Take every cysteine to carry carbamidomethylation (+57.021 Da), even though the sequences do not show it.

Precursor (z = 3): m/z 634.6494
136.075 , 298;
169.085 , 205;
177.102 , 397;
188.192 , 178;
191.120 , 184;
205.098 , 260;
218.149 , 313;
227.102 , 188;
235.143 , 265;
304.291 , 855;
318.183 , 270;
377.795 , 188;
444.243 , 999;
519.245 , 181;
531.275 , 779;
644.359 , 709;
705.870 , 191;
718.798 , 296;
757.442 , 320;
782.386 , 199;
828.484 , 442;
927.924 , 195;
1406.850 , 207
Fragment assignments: {"imm Y": 136.075, "a2": 177.102, "b2": 205.098, "y2": 218.149, "internal PE": 227.102, "b3": 318.183, "y4": 444.243, "y5": 531.275, "y6": 644.359, "y7": 757.442, "y8": 828.484}
Call: GFLYMDAFEALLSPEAK
Match probability: 99%
Other contenders: none in contention
Modifications: none
Calculated mass: 1900.9281 Da
Measured neutral mass: 1900.926 Da
Stretches of unproven order: G1-F2, Y4-E9, P14-E15, A16-K17

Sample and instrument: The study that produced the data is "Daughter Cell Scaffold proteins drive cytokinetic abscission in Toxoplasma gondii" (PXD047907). The sample analysed here came from Toxoplasma gondii GT1. Sample details: material: tachyzoites. Proteins were proteolysed with trypsin. Run on Q Exactive.